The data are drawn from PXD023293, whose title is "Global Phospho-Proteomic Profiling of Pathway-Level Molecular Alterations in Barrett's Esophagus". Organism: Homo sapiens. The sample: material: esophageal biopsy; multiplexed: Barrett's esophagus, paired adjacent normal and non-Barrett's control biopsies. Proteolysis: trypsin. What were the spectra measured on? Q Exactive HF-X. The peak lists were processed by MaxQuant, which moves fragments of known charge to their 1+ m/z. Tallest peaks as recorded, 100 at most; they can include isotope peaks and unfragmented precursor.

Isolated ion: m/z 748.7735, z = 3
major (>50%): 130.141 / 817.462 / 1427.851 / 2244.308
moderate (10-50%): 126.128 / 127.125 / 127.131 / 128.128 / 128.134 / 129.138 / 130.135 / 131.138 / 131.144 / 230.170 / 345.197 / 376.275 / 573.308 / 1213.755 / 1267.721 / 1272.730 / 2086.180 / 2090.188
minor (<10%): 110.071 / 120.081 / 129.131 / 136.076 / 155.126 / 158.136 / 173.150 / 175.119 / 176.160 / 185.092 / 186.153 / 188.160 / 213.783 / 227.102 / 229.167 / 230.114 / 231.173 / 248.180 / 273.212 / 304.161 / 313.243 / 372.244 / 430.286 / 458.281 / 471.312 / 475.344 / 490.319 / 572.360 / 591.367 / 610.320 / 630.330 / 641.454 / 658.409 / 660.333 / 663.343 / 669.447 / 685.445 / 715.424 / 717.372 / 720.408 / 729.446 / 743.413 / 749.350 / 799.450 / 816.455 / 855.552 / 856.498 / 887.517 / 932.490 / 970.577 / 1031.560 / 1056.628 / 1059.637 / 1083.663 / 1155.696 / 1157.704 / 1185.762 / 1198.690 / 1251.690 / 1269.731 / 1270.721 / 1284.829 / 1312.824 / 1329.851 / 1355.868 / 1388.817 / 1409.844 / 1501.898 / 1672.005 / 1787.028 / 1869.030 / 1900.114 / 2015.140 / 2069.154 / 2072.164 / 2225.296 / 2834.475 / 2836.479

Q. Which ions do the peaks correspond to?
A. 126.128 reporter; 127.125 reporter; 127.131 reporter; 128.128 reporter; 128.134 reporter; 129.131 reporter; 129.138 reporter; 130.135 reporter; 130.141 reporter; 131.138 reporter; 131.144 reporter; 227.102 internal PE; 230.170 tag ion; 231.173 tag ion 13C; 345.197 b1; 376.275 y1; 430.286 a2; 458.281 b2; 490.319 y2; 572.360 internal K(tmt)VD; 573.308 b3; 591.367 y3; 630.330 b4; 641.454 internal GLIK(tmt); 685.445 internal IK(tmt)VD; 715.424 a5; 720.408 y4; 743.413 b5; 799.450 y5-18; 817.462 y5; 856.498 b6; 932.490 y6; 1031.560 y7; 1185.762 a7; 1213.755 b7; 1284.829 a8; 1312.824 b8; 1388.817 y8; 1409.844 b9-18; 1427.851 b9; 1501.898 y9; 1672.005 y11; 1787.028 y12; 1869.030 b13; 1900.114 y13; 2244.308 p

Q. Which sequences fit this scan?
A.
1) (tmt)-DLDGLIK(tmt)VDPETNK(tmt) (confidence 0.99)